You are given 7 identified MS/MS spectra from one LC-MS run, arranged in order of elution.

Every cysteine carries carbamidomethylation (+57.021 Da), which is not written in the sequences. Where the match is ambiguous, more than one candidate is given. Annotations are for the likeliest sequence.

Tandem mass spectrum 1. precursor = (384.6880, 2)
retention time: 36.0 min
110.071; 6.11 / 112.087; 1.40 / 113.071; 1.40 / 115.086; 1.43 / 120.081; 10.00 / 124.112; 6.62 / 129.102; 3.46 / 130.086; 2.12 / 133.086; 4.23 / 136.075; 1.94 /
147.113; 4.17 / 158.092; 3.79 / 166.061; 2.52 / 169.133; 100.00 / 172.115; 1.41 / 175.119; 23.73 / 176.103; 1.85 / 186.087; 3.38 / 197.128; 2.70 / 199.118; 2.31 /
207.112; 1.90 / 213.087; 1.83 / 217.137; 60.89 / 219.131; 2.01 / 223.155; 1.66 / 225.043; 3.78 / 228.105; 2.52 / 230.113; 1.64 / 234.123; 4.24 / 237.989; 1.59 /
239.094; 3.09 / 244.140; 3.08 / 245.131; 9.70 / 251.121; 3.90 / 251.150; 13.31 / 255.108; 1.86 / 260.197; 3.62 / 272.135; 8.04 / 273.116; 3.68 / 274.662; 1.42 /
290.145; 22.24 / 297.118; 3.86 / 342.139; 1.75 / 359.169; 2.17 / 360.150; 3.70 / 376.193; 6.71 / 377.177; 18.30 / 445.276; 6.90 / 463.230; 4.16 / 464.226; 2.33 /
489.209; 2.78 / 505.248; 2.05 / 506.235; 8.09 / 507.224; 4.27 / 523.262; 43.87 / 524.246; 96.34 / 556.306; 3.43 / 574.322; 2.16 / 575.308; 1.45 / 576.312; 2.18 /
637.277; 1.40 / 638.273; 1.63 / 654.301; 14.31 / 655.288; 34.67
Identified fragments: 175.12 [y1+], 290.15 [y2+], 377.18 [y3+], 524.25 [y4+], 655.29 [y5+], 245.13 [b2+], 158.09 [y1-NH3+], 272.14 [y2-H2O+], 273.12 [y2-NH3+], 359.17 [y3-H2O+], 360.15 [y3-NH3+], 506.24 [y4-H2O+], 507.22 [y4-NH3+], 637.28 [y5-H2O+], 217.14 [a2+], 112.09 [immonium R-NH3], 120.08 [immonium F]
Hits:
- LMFSN(+0.98)R	99%
Intensity explained: 51%
Cleavages seen: 5 of 5
Protein's organism: Homo sapiens
Residues whose order the peaks leave open: none

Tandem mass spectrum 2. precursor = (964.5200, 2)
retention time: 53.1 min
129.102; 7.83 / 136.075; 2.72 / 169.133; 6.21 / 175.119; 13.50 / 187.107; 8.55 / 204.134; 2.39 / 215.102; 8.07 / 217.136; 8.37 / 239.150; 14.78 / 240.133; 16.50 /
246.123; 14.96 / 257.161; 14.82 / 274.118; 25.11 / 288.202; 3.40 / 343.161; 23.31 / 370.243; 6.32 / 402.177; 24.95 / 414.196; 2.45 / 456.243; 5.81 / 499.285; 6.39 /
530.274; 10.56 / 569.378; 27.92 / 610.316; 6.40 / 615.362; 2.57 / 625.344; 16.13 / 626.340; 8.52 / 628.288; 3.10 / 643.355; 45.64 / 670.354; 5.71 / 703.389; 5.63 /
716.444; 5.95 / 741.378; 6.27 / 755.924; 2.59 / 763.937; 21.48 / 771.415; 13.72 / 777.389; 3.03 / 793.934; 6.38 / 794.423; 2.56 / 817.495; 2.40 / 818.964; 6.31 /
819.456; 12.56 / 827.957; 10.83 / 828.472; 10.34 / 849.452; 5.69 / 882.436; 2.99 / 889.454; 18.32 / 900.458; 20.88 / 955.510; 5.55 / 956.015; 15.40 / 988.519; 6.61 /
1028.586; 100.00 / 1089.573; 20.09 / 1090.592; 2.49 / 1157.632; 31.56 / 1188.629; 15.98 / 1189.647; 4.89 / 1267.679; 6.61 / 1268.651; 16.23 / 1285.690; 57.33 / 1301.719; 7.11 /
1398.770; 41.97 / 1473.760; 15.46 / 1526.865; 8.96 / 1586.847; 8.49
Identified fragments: 175.12 [y1+], 288.20 [y2+], 569.38 [y5+], 716.44 [y6+], 817.50 [y7+], 1028.59 [y9+], 1157.63 [y10+], 1285.69 [y11+], 1398.77 [y12+], 1526.87 [y13+], 763.94 [y13++], 274.12 [b2+], 402.18 [b3+], 530.27 [b4+], 643.36 [b5+], 771.42 [b6+], 900.46 [b7+], 1267.68 [y11-H2O+], 1268.65 [y11-NH3+], 818.96 [y14-H2O++], 819.46 [y14-NH3++], 625.34 [b5-H2O+], 882.44 [b7-H2O+], 246.12 [a2+], 615.36 [a5+], 955.51 [parent-H2O++], 956.02 [parent-NH3++], 257.16 [int. QK], 370.24 [int. QKI], 499.29 [int. KIQE]
Hits:
- SWQKIQEPNTFPAILR	99%
Intensity explained: 67%
Cleavages seen: 11 of 15
Protein's organism: Homo sapiens
Residues whose order the peaks leave open: S1-W2, P8-N9, P12-I14

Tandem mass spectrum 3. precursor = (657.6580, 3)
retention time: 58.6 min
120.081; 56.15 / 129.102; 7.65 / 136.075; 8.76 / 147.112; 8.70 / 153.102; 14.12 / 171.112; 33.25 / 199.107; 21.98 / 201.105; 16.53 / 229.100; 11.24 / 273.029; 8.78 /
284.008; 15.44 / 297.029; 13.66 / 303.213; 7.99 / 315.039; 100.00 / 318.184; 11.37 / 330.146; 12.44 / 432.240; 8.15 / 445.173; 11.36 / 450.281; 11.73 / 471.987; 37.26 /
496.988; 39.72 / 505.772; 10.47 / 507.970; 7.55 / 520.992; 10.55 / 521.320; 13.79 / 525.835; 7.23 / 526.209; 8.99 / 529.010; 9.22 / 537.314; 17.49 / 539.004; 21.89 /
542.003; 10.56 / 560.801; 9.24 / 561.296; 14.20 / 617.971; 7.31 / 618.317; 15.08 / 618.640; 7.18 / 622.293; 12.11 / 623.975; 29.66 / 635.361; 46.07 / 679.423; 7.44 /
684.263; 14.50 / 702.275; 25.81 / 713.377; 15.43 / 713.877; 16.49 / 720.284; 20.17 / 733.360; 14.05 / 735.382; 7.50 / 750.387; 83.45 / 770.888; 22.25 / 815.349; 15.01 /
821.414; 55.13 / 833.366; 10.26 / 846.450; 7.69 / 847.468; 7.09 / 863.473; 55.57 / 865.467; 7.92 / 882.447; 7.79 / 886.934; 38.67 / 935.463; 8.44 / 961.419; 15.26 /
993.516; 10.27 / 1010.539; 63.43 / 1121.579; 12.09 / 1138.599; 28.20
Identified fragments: 147.11 [y1+], 303.21 [y2+], 450.28 [y3+], 521.32 [y4+], 635.36 [y5+], 318.18 [y5++], 750.39 [y6+], 863.47 [y7+], 432.24 [y7++], 1010.54 [y8+], 505.77 [y8++], 1138.60 [y9+], 713.38 [y12++], 770.89 [y13++], 821.41 [y14++], 886.93 [y15++], 935.46 [y16++], 623.98 [y16+++], 199.11 [b2+], 330.15 [b3+], 720.28 [b7+], 833.37 [b8+], 961.42 [b9+], 129.10 [y1-H2O+], 733.36 [y6-NH3+], 846.45 [y7-NH3+], 993.52 [y8-NH3+], 1121.58 [y9-NH3+], 560.80 [y9-H2O++], 702.28 [b7-H2O+], 171.11 [a2+], 201.11 [int. PM-CO], 229.10 [int. PM], 445.17 [int. PMTN(+0.98)], 120.08 [immonium F], 713.88 [y12++ isotope]
Hits:
- TPMTN(+0.98)SSIQFLDNAFRK	99%
Intensity explained: 65%
Cleavages seen: 15 of 16
Protein's organism: Homo sapiens
Residues whose order the peaks leave open: none

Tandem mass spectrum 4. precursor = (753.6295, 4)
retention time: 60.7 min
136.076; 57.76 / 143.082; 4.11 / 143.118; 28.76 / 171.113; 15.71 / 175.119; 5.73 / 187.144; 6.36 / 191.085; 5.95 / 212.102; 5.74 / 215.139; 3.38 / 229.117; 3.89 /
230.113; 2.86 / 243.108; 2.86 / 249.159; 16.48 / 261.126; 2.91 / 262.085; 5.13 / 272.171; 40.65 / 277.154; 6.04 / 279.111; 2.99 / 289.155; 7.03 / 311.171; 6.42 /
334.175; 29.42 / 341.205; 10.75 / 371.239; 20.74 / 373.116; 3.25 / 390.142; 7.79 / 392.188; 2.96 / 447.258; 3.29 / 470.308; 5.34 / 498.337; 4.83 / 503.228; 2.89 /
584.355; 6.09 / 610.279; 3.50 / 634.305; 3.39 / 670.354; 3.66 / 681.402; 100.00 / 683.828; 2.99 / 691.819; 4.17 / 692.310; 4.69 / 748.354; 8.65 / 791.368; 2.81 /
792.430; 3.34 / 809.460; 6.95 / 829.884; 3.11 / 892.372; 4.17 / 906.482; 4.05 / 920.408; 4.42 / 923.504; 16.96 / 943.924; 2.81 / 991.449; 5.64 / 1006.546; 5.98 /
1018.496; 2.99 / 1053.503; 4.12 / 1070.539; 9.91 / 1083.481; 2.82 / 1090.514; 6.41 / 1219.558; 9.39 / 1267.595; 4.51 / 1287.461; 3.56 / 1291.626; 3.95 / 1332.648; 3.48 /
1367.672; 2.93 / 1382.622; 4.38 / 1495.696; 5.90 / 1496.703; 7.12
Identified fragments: 175.12 [y1+], 272.17 [y2+], 371.24 [y3+], 470.31 [y4+], 584.36 [y5+], 681.40 [y6+], 341.21 [y6++], 809.46 [y7+], 923.50 [y8+], 1070.54 [y9+], 171.11 [b2+], 334.18 [b3+], 447.26 [b4+], 792.43 [y7-NH3+], 906.48 [y8-NH3+], 1006.55 [y9-CH4SO+], 1053.50 [y9-NH3+], 143.12 [a2+], 212.10 [int. PN], 229.12 [int. VE], 243.11 [int. NQ], 249.16 [int. YL-CO], 261.13 [int. IM(+15.99)], 262.09 [int. M(+15.99)N], 277.15 [int. YL], 311.17 [int. PNV], 390.14 [int. M(+15.99)NQ], 503.23 [int. IM(+15.99)NQ], 136.08 [immonium Y]
Hits:
- AVYLGELPHDQDVVEYIM(+15.99)NQPNVVPR	90%
Intensity explained: 74%
Cleavages seen: 12 of 25
Protein's organism: Homo sapiens
Residues whose order the peaks leave open: A1-V2, G5-I17

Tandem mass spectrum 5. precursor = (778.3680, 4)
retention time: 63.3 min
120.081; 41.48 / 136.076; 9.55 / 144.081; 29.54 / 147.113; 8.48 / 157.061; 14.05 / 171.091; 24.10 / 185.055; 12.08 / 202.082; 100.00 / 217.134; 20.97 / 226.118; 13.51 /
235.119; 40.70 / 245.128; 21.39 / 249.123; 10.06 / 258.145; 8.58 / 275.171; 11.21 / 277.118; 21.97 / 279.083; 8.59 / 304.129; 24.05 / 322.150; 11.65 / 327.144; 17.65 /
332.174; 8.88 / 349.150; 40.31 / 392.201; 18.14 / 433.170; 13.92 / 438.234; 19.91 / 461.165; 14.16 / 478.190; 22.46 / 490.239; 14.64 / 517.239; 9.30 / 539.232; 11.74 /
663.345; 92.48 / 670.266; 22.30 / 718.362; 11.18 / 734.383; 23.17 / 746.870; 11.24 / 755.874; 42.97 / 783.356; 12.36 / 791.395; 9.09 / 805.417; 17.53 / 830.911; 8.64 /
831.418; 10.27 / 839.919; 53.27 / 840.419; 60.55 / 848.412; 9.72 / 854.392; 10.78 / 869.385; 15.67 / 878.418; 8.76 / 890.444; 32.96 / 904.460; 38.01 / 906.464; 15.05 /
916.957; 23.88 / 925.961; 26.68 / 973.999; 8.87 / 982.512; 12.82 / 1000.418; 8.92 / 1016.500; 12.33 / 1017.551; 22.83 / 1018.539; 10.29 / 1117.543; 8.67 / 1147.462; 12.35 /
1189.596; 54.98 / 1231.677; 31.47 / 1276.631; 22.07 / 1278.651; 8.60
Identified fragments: 147.11 [y1+], 275.17 [y2+], 438.23 [y3+], 663.35 [y5+], 332.17 [y5++], 734.38 [y6+], 805.42 [y7+], 906.46 [y8+], 1189.60 [y10+], 1276.63 [y11+], 755.87 [y13++], 791.40 [y14++], 839.92 [y15++], 890.44 [y16++], 925.96 [y17++], 982.51 [y18++], 878.42 [y23+++], 202.08 [b2+], 349.15 [b3+], 478.19 [b4+], 869.39 [b7+], 1000.42 [b8+], 1147.46 [b9+], 258.15 [y2-NH3+], 746.87 [y13-H2O++], 830.91 [y15-H2O++], 916.96 [y17-H2O++], 974.00 [y18-NH3++], 185.06 [b2-NH3+], 461.17 [b4-NH3+], 217.13 [int. PF-CO], 226.12 [int. PQ], 235.12 [int. PH], 245.13 [int. PF], 249.12 [int. FE-CO], 277.12 [int. FE], 279.08 [int. MM(+15.99)], 322.15 [int. PHS], 490.24 [int. PAPHS], 517.24 [int. PQYQ], 539.23 [int. FMM(+15.99)I], 783.36 [int. PFFMM(+15.99)I], 120.08 [immonium F], 136.08 [immonium Y], 831.42 [y15-H2O++ isotope], 840.42 [y15++ isotope]
Hits:
- SNFEPFFMM(+15.99)IATPAPHSPWTAAPQYQK	85%
- SNFEPFFM(+15.99)MIATPAPHSPWTAAPQYQK	10%
Too few site-determining ions to place the modification firmly.
Intensity explained: 76%
Cleavages seen: 20 of 26
Protein's organism: Homo sapiens
Residues whose order the peaks leave open: S1-N2, P5-F7, P15-H16, P18-W19, P23-Q24

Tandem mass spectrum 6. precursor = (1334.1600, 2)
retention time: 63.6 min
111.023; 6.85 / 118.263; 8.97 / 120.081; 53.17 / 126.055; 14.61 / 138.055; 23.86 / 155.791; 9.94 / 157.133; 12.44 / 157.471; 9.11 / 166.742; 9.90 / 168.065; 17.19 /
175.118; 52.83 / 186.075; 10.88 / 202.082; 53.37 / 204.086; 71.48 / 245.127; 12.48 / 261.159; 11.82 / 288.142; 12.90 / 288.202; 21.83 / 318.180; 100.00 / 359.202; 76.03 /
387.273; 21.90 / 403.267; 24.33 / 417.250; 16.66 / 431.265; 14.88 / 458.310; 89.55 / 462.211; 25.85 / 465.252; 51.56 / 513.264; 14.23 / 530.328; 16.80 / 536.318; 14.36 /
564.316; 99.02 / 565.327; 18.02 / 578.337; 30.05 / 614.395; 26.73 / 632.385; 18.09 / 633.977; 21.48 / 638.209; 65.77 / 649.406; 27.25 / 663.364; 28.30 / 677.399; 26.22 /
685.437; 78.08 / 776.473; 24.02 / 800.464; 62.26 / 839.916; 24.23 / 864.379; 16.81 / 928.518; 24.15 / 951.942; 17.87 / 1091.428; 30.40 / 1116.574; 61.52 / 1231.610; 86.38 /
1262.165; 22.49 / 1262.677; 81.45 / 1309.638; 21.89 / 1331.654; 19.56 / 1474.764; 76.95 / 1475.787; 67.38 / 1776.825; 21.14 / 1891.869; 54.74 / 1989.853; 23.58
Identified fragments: 175.12 [y1+], 288.20 [y2+], 387.27 [y3+], 458.31 [y4+], 614.40 [y6+], 685.44 [y7+], 800.46 [y8+], 928.52 [y9+], 1116.57 [y11+], 1231.61 [y12+], 1776.83 [y17+], 318.18 [b3+], 431.27 [b4+], 578.34 [b5+], 677.40 [b6+], 776.47 [b7+], 403.27 [a4+], 649.41 [a6+], 465.25 [int. GFIF], 120.08 [immonium F]
Hits:
- IGFIFVVNDSEDVDGMQDAGVAVLR isolated at M+1	90%
Intensity explained: 44%
Cleavages seen: 16 of 24
Protein's organism: Homo sapiens
Residues whose order the peaks leave open: I1-F3, D9-V13, G15-M16, G20-V21

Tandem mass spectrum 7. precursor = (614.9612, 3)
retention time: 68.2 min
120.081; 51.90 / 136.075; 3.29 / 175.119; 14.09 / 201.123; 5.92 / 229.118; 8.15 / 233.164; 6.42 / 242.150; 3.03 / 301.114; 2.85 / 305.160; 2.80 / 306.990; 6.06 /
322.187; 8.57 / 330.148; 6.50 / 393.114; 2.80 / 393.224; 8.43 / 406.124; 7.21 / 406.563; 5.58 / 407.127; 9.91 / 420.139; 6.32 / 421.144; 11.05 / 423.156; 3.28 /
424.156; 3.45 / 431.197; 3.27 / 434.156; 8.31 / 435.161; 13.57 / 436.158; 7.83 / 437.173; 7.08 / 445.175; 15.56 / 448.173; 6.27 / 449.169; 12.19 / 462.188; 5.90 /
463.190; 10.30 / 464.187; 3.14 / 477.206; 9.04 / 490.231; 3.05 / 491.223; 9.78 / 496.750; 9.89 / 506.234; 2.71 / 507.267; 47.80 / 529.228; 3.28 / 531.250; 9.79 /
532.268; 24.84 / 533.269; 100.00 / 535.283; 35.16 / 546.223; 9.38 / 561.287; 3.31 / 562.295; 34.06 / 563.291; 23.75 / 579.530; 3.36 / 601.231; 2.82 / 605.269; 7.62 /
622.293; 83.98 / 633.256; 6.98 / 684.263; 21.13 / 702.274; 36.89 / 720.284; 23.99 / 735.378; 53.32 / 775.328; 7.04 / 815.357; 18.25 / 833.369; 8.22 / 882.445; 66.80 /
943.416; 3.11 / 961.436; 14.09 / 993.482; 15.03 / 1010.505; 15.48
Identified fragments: 175.12 [y1+], 322.19 [y2+], 393.22 [y3+], 507.27 [y4+], 622.29 [y5+], 735.38 [y6+], 882.45 [y7+], 1010.51 [y8+], 562.30 [y9++], 330.15 [b3+], 431.20 [b4+], 546.22 [b5+], 633.26 [b6+], 720.28 [b7+], 833.37 [b8+], 961.44 [b9+], 305.16 [y2-NH3+], 605.27 [y5-NH3+], 993.48 [y8-NH3+], 496.75 [y8-H2O++], 702.27 [b7-H2O+], 815.36 [b8-H2O+], 943.42 [b9-H2O+], 201.12 [int. SI], 229.12 [int. LD], 242.15 [int. IQ], 301.11 [int. DNA], 445.18 [int. PMTN(+0.98)], 490.23 [int. FLDN], 120.08 [immonium F]
Hits:
- TPMTN(+0.98)SSIQFLDNAFR	99%
Intensity explained: 60%
Cleavages seen: 13 of 15
Protein's organism: Homo sapiens
Residues whose order the peaks leave open: T1-M3

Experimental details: The sample comes from Homo sapiens. The enzyme used for digestion was trypsin. Fragmentation technique: HCD.